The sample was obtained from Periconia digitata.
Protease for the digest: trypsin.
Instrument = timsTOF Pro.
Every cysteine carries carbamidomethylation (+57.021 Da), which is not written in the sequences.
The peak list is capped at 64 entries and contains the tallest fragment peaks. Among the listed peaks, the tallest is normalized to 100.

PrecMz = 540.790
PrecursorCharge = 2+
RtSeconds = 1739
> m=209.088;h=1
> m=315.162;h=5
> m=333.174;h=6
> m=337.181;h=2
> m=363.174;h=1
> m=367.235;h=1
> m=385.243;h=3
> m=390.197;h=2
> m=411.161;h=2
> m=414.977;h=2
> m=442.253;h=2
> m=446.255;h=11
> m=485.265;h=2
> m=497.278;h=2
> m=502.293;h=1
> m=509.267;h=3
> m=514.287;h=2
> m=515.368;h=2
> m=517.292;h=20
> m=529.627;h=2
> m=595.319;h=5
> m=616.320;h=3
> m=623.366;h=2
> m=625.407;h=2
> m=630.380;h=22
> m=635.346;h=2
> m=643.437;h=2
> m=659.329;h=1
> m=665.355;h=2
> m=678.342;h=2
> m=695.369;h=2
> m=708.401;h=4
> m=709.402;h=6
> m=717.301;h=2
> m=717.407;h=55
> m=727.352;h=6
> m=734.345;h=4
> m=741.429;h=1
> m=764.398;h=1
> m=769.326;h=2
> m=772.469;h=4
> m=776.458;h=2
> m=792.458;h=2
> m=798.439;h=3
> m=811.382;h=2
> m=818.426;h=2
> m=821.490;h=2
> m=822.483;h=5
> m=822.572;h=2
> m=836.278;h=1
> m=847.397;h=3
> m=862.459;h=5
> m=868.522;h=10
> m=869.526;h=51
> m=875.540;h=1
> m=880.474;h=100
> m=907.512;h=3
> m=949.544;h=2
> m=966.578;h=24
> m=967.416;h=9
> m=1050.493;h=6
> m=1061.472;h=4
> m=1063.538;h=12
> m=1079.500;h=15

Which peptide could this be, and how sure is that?
1) SLYSLAIEGK [99%]

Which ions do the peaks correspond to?
333.17 = y3, 446.26 = y4, 517.29 = y5, 630.38 = y6, 717.41 = y7, 880.47 = y8, 497.28 = y9(2+), 635.35 = b6, 315.16 = y3-H2O, 862.46 = y8-H2O, 385.24 = internal SLAI